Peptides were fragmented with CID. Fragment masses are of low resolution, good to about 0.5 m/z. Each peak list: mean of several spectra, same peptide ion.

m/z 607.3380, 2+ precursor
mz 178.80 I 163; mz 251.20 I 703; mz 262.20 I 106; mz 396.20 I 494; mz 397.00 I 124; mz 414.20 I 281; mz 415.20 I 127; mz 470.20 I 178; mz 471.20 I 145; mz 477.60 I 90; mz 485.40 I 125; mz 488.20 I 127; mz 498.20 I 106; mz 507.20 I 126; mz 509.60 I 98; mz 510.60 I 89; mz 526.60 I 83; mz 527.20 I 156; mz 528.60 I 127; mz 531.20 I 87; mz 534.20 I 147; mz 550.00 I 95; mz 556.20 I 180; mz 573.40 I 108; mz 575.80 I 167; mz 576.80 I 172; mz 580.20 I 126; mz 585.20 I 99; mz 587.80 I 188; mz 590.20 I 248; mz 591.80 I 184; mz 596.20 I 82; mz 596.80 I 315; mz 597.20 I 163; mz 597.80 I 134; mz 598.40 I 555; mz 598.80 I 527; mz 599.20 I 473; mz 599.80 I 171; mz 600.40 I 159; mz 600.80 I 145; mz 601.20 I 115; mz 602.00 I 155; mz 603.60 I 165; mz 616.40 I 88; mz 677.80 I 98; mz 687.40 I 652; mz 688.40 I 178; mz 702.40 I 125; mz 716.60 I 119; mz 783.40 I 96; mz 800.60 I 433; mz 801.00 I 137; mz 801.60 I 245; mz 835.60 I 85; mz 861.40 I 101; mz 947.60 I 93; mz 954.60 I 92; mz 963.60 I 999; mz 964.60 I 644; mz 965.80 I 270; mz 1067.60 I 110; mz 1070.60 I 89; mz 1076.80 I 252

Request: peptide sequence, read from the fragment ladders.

The precursor is at m/z 607.3380, its charge is 2+, and its neutral mass is 1212.661 Da.

For the y series, read from the C-terminus and start from water plus a proton (19.018):
y ion 488.20: +469.18 = an unassigned stretch
y ion 616.40: +128.20 = K/Q
y ion 687.40: +71.00 = A
y ion 800.60: +113.20 = L/I
y ion 963.60: +163.00 = Y
y ion 1076.80: +113.20 = L/I
Subtract the last y ion from the whole peptide (MH+): 136.87 = H

The b ladder begins at 1.007 (a proton) and is read from the N-terminus:
b2 251.20: +250.19 = a gap that could be C + F, or C + M(+15.99), or H + L/I, or S + Y
b3 414.20: +163.00 = Y
b4 527.20: +113.00 = L/I
b ion 954.60: +427.40 = an unassigned stretch
b ion 1067.60: +113.00 = L/I
Delta mass, final b ion to full peptide (MH+ minus water): 128.06 = K/Q

Between the cleavages of b 954.60 and y 488.20, by the precursor mass: 228.12 = a gap that could be D + L/I, or E + V, or M + P, or N + N

What the steps support is HLYLA(K/Q)<gap 228.12>L(K/Q); they leave the rest open. Leu and Ile weigh the same, so both are written L.

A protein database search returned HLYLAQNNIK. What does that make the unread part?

NN accounts for the 228.12 gap (calc. 228.086).
Peptide mass: 1212.662 Da (calculated).

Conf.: near certain
Peak labels: 488.20 [y4]; 616.40 [y5 +Q]; 687.40 [y6 +A]; 800.60 [y7 +L]; 963.60 [y8 +Y]; 1076.80 [y9 +L]; 251.20 [b2 +HL]; 414.20 [b3 +Y]; 527.20 [b4 +L]; 954.60 [b8]; 1067.60 [b9 +I]; 396.20 [b3-H2O]; 598.80 [p-H2O(2+)]; 688.40 [y6+i]; 964.60 [y8+i]